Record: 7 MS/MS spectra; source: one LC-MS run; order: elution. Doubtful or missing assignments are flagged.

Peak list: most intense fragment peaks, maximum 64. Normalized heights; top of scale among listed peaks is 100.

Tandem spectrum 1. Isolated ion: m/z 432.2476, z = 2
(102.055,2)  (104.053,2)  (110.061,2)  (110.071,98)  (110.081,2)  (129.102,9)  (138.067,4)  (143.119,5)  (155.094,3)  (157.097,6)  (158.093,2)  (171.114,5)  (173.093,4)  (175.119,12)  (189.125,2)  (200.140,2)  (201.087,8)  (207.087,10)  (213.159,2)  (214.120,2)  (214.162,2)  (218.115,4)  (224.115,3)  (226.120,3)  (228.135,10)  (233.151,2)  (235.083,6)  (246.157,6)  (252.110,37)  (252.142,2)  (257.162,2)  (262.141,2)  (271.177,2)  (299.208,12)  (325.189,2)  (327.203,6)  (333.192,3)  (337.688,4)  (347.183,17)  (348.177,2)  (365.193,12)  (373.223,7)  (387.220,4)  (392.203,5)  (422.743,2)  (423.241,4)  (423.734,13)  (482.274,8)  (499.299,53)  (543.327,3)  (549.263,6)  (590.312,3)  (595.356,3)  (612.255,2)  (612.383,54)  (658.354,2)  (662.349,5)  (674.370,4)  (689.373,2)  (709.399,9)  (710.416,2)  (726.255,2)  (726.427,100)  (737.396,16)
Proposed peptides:
1. HNLPQVR: 90%
Modifications: none
Residues the ladder does not order: P4-V6
Annotated peaks:
(102.055,2)[?]  (104.053,2)[?]  (110.061,2)[?]  (110.071,98)[immonium H]  (110.081,2)[?]  (129.102,9)[?]  (138.067,4)[?]  (143.119,5)[?]  (155.094,3)[?]  (157.097,6)[?]  (158.093,2)[y1-17]  (171.114,5)[?]  (173.093,4)[?]  (175.119,12)[y1]  (189.125,2)[?]  (200.140,2)[internal NL-28]  (201.087,8)[?]  (207.087,10)[?]  (213.159,2)[?]  (214.120,2)[?]  (214.162,2)[?]  (218.115,4)[?]  (224.115,3)[a2]  (226.120,3)[internal PQ]  (228.135,10)[internal NL]  (233.151,2)[?]  (235.083,6)[b2-17]  (246.157,6)[?]  (252.110,37)[b2]  (252.142,2)[?]  (257.162,2)[y2-17]  (262.141,2)[?]  (271.177,2)[?]  (299.208,12)[?]  (325.189,2)[internal NLP]  (327.203,6)[?]  (333.192,3)[?]  (337.688,4)[?]  (347.183,17)[b3-18]  (348.177,2)[?]  (365.193,12)[b3]  (373.223,7)[?]  (387.220,4)[?]  (392.203,5)[?]  (422.743,2)[?]  (423.241,4)[precursor-18^2+]  (423.734,13)[precursor-17^2+]  (482.274,8)[y4-17]  (499.299,53)[y4]  (543.327,3)[?]  (549.263,6)[?]  (590.312,3)[?]  (595.356,3)[y5-17]  (612.255,2)[?]  (612.383,54)[y5]  (658.354,2)[?]  (662.349,5)[?]  (674.370,4)[?]  (689.373,2)[b6]  (709.399,9)[y6-17]  (710.416,2)[?]  (726.255,2)[?]  (726.427,100)[y6]  (737.396,16)[?]

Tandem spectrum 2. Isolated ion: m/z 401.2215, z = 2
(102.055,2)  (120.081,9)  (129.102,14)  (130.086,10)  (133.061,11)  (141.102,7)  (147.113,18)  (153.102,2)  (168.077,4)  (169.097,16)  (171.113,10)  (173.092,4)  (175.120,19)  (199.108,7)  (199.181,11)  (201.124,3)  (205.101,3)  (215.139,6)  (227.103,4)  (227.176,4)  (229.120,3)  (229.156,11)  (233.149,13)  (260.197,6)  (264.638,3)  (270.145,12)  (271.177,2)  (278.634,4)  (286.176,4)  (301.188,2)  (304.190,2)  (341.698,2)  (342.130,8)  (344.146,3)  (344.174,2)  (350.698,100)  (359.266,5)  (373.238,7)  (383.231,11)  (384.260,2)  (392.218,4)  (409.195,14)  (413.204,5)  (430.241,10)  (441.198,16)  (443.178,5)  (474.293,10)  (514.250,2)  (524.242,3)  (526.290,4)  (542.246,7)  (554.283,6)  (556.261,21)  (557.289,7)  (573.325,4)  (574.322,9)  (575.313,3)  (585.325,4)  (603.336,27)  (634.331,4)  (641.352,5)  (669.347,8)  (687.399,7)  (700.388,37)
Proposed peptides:
1. TPEEVVK: 90%
Modifications: none
Residues the ladder does not order: E4-V5
Annotated peaks:
(102.055,2)[immonium E]  (120.081,9)[?]  (129.102,14)[y1-18]  (130.086,10)[y1-17]  (133.061,11)[?]  (141.102,7)[?]  (147.113,18)[y1]  (153.102,2)[?]  (168.077,4)[?]  (169.097,16)[?]  (171.113,10)[a2]  (173.092,4)[?]  (175.120,19)[?]  (199.108,7)[b2]  (199.181,11)[?]  (201.124,3)[internal EV-28]  (205.101,3)[?]  (215.139,6)[?]  (227.103,4)[internal PE]  (227.176,4)[?]  (229.120,3)[internal EV]  (229.156,11)[y2-17]  (233.149,13)[?]  (260.197,6)[?]  (264.638,3)[?]  (270.145,12)[?]  (271.177,2)[?]  (278.634,4)[?]  (286.176,4)[?]  (301.188,2)[?]  (304.190,2)[?]  (341.698,2)[?]  (342.130,8)[?]  (344.146,3)[?]  (344.174,2)[?]  (350.698,100)[y6^2+]  (359.266,5)[?]  (373.238,7)[?]  (383.231,11)[?]  (384.260,2)[?]  (392.218,4)[precursor-18^2+]  (409.195,14)[?]  (413.204,5)[?]  (430.241,10)[?]  (441.198,16)[?]  (443.178,5)[?]  (474.293,10)[y4]  (514.250,2)[?]  (524.242,3)[?]  (526.290,4)[?]  (542.246,7)[?]  (554.283,6)[internal PEEVV]  (556.261,21)[b5]  (557.289,7)[?]  (573.325,4)[?]  (574.322,9)[?]  (575.313,3)[?]  (585.325,4)[y5-18]  (603.336,27)[y5]  (634.331,4)[?]  (641.352,5)[?]  (669.347,8)[?]  (687.399,7)[?]  (700.388,37)[y6]

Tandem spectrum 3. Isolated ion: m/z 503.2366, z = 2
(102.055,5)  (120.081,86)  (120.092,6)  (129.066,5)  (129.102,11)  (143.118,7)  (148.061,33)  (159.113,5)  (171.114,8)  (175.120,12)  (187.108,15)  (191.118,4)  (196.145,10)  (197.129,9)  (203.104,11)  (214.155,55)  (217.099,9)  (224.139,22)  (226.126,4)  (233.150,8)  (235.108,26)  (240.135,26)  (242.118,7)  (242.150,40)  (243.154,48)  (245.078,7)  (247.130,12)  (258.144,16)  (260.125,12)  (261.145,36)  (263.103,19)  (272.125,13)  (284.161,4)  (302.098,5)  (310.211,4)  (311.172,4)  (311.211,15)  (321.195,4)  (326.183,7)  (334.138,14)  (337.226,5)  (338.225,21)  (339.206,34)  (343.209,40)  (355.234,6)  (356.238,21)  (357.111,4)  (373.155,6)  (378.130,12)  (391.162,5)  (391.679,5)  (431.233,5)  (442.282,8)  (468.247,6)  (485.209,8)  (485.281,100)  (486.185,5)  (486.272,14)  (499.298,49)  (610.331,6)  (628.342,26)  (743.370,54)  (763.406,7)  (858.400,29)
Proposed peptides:
1. FDDEGVPAR: 99%
Modifications: none
Residues the ladder does not order: P7-A8
Annotated peaks:
(102.055,5)[immonium E]  (120.081,86)[immonium F]  (120.092,6)[?]  (129.066,5)[?]  (129.102,11)[?]  (143.118,7)[?]  (148.061,33)[?]  (159.113,5)[?]  (171.114,8)[?]  (175.120,12)[y1]  (187.108,15)[?]  (191.118,4)[?]  (196.145,10)[?]  (197.129,9)[?]  (203.104,11)[?]  (214.155,55)[?]  (217.099,9)[?]  (224.139,22)[?]  (226.126,4)[?]  (233.150,8)[?]  (235.108,26)[a2]  (240.135,26)[?]  (242.118,7)[?]  (242.150,40)[?]  (243.154,48)[?]  (245.078,7)[?]  (247.130,12)[?]  (258.144,16)[?]  (260.125,12)[?]  (261.145,36)[?]  (263.103,19)[b2]  (272.125,13)[?]  (284.161,4)[?]  (302.098,5)[internal DEG]  (310.211,4)[?]  (311.172,4)[?]  (311.211,15)[?]  (321.195,4)[?]  (326.183,7)[y3-17]  (334.138,14)[?]  (337.226,5)[?]  (338.225,21)[?]  (339.206,34)[?]  (343.209,40)[y3]  (355.234,6)[?]  (356.238,21)[?]  (357.111,4)[?]  (373.155,6)[?]  (378.130,12)[b3]  (391.162,5)[?]  (391.679,5)[?]  (431.233,5)[?]  (442.282,8)[y4]  (468.247,6)[?]  (485.209,8)[?]  (485.281,100)[?]  (486.185,5)[?]  (486.272,14)[?]  (499.298,49)[y5]  (610.331,6)[y6-18]  (628.342,26)[y6]  (743.370,54)[y7]  (763.406,7)[?]  (858.400,29)[y8]

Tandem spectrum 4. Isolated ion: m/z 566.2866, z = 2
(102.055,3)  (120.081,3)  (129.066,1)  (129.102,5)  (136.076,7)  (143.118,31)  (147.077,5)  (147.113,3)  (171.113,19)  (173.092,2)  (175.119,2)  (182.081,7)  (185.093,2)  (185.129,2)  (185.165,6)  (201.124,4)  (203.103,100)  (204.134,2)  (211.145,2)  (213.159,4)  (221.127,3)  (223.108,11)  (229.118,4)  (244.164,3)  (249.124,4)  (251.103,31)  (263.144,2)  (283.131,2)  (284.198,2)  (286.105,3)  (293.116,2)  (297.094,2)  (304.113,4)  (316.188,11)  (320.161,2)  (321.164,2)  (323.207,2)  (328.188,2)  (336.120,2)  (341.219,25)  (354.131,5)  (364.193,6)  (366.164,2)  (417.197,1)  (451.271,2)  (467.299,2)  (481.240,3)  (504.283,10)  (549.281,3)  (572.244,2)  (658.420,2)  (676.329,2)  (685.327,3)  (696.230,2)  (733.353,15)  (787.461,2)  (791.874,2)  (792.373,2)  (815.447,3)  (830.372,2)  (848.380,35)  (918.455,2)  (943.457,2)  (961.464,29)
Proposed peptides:
1. AVLDGGDYPPK: 95%
Modifications: none
Residues the ladder does not order: A1-V2, G6-D7
Annotated peaks:
(102.055,3)[?]  (120.081,3)[?]  (129.066,1)[?]  (129.102,5)[y1-18]  (136.076,7)[immonium Y]  (143.118,31)[a2]  (147.077,5)[?]  (147.113,3)[y1]  (171.113,19)[b2]  (173.092,2)[?]  (175.119,2)[?]  (182.081,7)[?]  (185.093,2)[?]  (185.129,2)[?]  (185.165,6)[internal VL-28]  (201.124,4)[internal LD-28]  (203.103,100)[?]  (204.134,2)[?]  (211.145,2)[?]  (213.159,4)[internal VL]  (221.127,3)[?]  (223.108,11)[?]  (229.118,4)[internal LD]  (244.164,3)[y2]  (249.124,4)[?]  (251.103,31)[?]  (263.144,2)[?]  (283.131,2)[?]  (284.198,2)[b3]  (286.105,3)[?]  (293.116,2)[?]  (297.094,2)[?]  (304.113,4)[?]  (316.188,11)[?]  (320.161,2)[?]  (321.164,2)[?]  (323.207,2)[y3-18]  (328.188,2)[internal VLD]  (336.120,2)[internal GDY]  (341.219,25)[y3]  (354.131,5)[?]  (364.193,6)[?]  (366.164,2)[?]  (417.197,1)[?]  (451.271,2)[?]  (467.299,2)[?]  (481.240,3)[y9^2+]  (504.283,10)[y4]  (549.281,3)[?]  (572.244,2)[?]  (658.420,2)[?]  (676.329,2)[y6]  (685.327,3)[?]  (696.230,2)[?]  (733.353,15)[y7]  (787.461,2)[?]  (791.874,2)[?]  (792.373,2)[?]  (815.447,3)[?]  (830.372,2)[y8-18]  (848.380,35)[y8]  (918.455,2)[?]  (943.457,2)[y9-18]  (961.464,29)[y9]

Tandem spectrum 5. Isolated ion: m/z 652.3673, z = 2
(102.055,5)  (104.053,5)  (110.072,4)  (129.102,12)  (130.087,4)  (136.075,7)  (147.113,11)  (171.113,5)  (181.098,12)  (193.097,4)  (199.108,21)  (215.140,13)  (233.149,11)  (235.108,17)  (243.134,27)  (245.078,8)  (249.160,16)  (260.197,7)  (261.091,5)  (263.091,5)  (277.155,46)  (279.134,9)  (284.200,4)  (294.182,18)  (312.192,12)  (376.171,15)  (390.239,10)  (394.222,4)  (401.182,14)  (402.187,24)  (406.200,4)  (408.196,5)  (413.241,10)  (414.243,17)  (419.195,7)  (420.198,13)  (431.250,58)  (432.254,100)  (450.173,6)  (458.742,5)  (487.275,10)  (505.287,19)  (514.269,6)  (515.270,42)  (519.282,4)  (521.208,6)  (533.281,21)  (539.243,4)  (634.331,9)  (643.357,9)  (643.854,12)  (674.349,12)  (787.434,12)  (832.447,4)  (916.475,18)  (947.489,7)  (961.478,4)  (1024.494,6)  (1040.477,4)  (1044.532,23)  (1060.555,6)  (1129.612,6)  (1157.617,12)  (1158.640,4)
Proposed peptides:
1. RTSESILEQIK: 75%
Annotated peaks:
(102.055,5)[immonium E]  (104.053,5)[?]  (110.072,4)[?]  (129.102,12)[y1-18]  (130.087,4)[y1-17]  (136.075,7)[?]  (147.113,11)[y1]  (171.113,5)[?]  (181.098,12)[?]  (193.097,4)[?]  (199.108,21)[?]  (215.140,13)[?]  (233.149,11)[?]  (235.108,17)[?]  (243.134,27)[?]  (245.078,8)[?]  (249.160,16)[?]  (260.197,7)[y2]  (261.091,5)[?]  (263.091,5)[?]  (277.155,46)[?]  (279.134,9)[?]  (284.200,4)[?]  (294.182,18)[?]  (312.192,12)[?]  (376.171,15)[?]  (390.239,10)[?]  (394.222,4)[b7^2+]  (401.182,14)[?]  (402.187,24)[?]  (406.200,4)[?]  (408.196,5)[?]  (413.241,10)[?]  (414.243,17)[?]  (419.195,7)[?]  (420.198,13)[?]  (431.250,58)[?]  (432.254,100)[?]  (450.173,6)[?]  (458.742,5)[b8^2+]  (487.275,10)[?]  (505.287,19)[?]  (514.269,6)[?]  (515.270,42)[?]  (519.282,4)[?]  (521.208,6)[?]  (533.281,21)[?]  (539.243,4)[?]  (634.331,9)[?]  (643.357,9)[precursor-18^2+]  (643.854,12)[precursor-17^2+]  (674.349,12)[b6]  (787.434,12)[b7]  (832.447,4)[?]  (916.475,18)[b8]  (947.489,7)[?]  (961.478,4)[?]  (1024.494,6)[?]  (1040.477,4)[?]  (1044.532,23)[b9]  (1060.555,6)[?]  (1129.612,6)[y10-18]  (1157.617,12)[b10]  (1158.640,4)[?]

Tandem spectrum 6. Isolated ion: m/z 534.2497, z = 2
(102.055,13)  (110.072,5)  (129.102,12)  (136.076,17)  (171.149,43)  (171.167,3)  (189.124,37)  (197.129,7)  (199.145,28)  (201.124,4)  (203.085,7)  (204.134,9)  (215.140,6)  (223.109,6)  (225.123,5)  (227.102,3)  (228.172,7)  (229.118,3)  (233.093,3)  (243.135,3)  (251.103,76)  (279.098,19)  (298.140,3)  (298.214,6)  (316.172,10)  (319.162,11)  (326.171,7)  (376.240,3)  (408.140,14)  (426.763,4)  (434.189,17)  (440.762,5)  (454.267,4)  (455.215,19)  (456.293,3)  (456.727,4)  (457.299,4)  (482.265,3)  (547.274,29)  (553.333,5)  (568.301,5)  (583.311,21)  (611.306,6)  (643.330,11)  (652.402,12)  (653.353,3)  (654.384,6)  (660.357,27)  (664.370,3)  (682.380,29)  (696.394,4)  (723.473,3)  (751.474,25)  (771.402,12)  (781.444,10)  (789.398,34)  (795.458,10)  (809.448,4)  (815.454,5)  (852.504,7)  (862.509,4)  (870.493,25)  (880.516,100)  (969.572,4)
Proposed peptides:
1. DYEIIDDGK: 95%
Modifications: none
Residues the ladder does not order: D1-Y2, G8-K9
Annotated peaks:
(102.055,13)[immonium E]  (110.072,5)[?]  (129.102,12)[y1-18]  (136.076,17)[immonium Y]  (171.149,43)[?]  (171.167,3)[?]  (189.124,37)[?]  (197.129,7)[?]  (199.145,28)[?]  (201.124,4)[?]  (203.085,7)[?]  (204.134,9)[y2]  (215.140,6)[?]  (223.109,6)[?]  (225.123,5)[?]  (227.102,3)[?]  (228.172,7)[?]  (229.118,3)[?]  (233.093,3)[?]  (243.135,3)[?]  (251.103,76)[a2]  (279.098,19)[b2]  (298.140,3)[?]  (298.214,6)[?]  (316.172,10)[?]  (319.162,11)[y3]  (326.171,7)[?]  (376.240,3)[?]  (408.140,14)[b3]  (426.763,4)[?]  (434.189,17)[y4]  (440.762,5)[?]  (454.267,4)[?]  (455.215,19)[?]  (456.293,3)[?]  (456.727,4)[?]  (457.299,4)[?]  (482.265,3)[?]  (547.274,29)[y5]  (553.333,5)[?]  (568.301,5)[?]  (583.311,21)[?]  (611.306,6)[?]  (643.330,11)[y6-17]  (652.402,12)[?]  (653.353,3)[?]  (654.384,6)[?]  (660.357,27)[y6]  (664.370,3)[?]  (682.380,29)[?]  (696.394,4)[?]  (723.473,3)[?]  (751.474,25)[?]  (771.402,12)[?]  (781.444,10)[?]  (789.398,34)[y7]  (795.458,10)[?]  (809.448,4)[?]  (815.454,5)[?]  (852.504,7)[?]  (862.509,4)[?]  (870.493,25)[?]  (880.516,100)[?]  (969.572,4)[?]

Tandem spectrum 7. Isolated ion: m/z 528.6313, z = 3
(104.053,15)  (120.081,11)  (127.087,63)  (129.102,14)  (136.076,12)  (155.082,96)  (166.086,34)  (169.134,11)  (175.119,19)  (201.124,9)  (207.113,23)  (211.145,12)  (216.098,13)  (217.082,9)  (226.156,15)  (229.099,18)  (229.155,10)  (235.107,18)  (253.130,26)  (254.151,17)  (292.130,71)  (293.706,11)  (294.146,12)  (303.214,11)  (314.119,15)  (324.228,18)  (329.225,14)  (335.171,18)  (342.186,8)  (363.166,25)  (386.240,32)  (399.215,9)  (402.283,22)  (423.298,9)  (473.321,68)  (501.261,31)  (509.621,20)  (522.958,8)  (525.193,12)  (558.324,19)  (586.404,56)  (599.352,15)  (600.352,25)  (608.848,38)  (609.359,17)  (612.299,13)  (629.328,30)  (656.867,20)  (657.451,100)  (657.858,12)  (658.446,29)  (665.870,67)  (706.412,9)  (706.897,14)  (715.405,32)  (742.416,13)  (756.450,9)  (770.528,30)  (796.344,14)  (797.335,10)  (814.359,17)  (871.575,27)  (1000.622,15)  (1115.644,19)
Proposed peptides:
1. GPVNTDETIALAVKR: 99%
Modifications: none
Residues the ladder does not order: none
Annotated peaks:
(104.053,15)[?]  (120.081,11)[?]  (127.087,63)[a2]  (129.102,14)[?]  (136.076,12)[?]  (155.082,96)[b2]  (166.086,34)[?]  (169.134,11)[?]  (175.119,19)[y1]  (201.124,9)[?]  (207.113,23)[?]  (211.145,12)[?]  (216.098,13)[internal NT]  (217.082,9)[internal TD]  (226.156,15)[a3]  (229.099,18)[?]  (229.155,10)[?]  (235.107,18)[?]  (253.130,26)[?]  (254.151,17)[b3]  (292.130,71)[?]  (293.706,11)[y5^2+]  (294.146,12)[?]  (303.214,11)[y2]  (314.119,15)[?]  (324.228,18)[?]  (329.225,14)[y6^2+]  (335.171,18)[?]  (342.186,8)[?]  (363.166,25)[?]  (386.240,32)[?]  (399.215,9)[?]  (402.283,22)[y3]  (423.298,9)[?]  (473.321,68)[y4]  (501.261,31)[?]  (509.621,20)[y14^3+]  (522.958,8)[precursor-17^3+]  (525.193,12)[?]  (558.324,19)[y10^2+]  (586.404,56)[y5]  (599.352,15)[?]  (600.352,25)[?]  (608.848,38)[y11^2+]  (609.359,17)[?]  (612.299,13)[?]  (629.328,30)[?]  (656.867,20)[y12-18^2+]  (657.451,100)[?]  (657.858,12)[?]  (658.446,29)[?]  (665.870,67)[y12^2+]  (706.412,9)[?]  (706.897,14)[y13-17^2+]  (715.405,32)[y13^2+]  (742.416,13)[?]  (756.450,9)[?]  (770.528,30)[y7]  (796.344,14)[b8-18]  (797.335,10)[b8-17]  (814.359,17)[b8]  (871.575,27)[y8]  (1000.622,15)[y9]  (1115.644,19)[y10]

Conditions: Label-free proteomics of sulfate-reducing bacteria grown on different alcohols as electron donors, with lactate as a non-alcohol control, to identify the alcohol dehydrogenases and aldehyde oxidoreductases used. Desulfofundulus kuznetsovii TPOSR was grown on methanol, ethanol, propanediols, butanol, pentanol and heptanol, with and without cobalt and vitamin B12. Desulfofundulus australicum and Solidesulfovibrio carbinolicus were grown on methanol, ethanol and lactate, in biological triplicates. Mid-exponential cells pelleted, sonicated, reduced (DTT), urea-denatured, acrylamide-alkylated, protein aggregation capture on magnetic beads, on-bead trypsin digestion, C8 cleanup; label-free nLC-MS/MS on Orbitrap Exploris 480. Sample conditions: organism: Desulfofundulus kuznetsovii; strain: TPOSR; material: cells; genotype: wild type; treatment: electron donor: lactate (control); dose: 20 mM; time: mid-exponential phase; setting: 55 °C. For digestion, trypsin was used. Spectra were acquired by HCD fragmentation; the instrument was Orbitrap Exploris 480.